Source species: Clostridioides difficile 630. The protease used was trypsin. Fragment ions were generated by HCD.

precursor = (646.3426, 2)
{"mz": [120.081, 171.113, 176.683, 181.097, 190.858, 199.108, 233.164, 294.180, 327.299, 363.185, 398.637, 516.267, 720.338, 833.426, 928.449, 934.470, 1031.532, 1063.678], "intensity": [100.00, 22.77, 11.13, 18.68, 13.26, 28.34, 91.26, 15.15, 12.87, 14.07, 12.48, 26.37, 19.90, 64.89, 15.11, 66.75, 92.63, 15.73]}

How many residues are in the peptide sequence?
Residue count: 11.

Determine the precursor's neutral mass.
A neutral mass of 1290.671 Da follows from (m/z − 1.00728) × 2.

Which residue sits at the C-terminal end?
Lysine (K)

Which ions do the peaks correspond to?
ion	m/z
y3 +TDK	363.185
y6 +LDE	720.338
y7 +L	833.426
y8 +T	934.470
y9 +P	1031.532
y9 2+	516.267
a2	233.164
int PT-CO	171.113
int PT-H2O	181.097
int PT	199.108
immonium F	120.081

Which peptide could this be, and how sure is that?
1. FIPTLLDETDK: very high

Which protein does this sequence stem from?
Energy-coupling factor transporter transmembrane protein EcfT (cbiQ, Q18CJ3), residues 166 to 176.

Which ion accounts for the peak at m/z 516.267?
That's y9 2+ at m/z 516.267, in other words the last 9 residues (PTLLDETDK), charge 2+.

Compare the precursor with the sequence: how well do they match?
With a calculated m/z of 646.3426, the error comes to -0.1 ppm.